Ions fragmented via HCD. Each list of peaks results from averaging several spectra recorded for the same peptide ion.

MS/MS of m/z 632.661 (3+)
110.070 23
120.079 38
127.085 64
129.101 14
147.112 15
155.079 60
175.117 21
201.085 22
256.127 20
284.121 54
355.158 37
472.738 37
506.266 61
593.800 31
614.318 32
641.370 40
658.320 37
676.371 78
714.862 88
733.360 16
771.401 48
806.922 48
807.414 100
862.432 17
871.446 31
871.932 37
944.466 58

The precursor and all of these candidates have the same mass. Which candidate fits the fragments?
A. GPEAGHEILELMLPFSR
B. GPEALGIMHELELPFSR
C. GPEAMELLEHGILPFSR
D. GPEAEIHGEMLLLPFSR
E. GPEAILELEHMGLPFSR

Candidate E: GPEAILELEHMGLPFSR.

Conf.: almost certain
Marked peaks: 807.41 is y7 | 714.86 is y12(2+) | 676.37 is y6 | 127.09 is a2 | 506.27 is y4 | 155.08 is b2 | 944.47 is y8 | 284.12 is b3 | 806.92 is y14(2+) | 771.40 is y13(2+) | 120.08 is Imm-F | 355.16 is b4 | 472.74 is y8(2+) | 658.32 is y11(2+) | 593.80 is y10(2+) | 871.45 is y15(2+) | 110.07 is Imm-H | 201.09 is EA internal | 175.12 is y1 | 256.13 is a3 | 862.43 is y15-18(2+)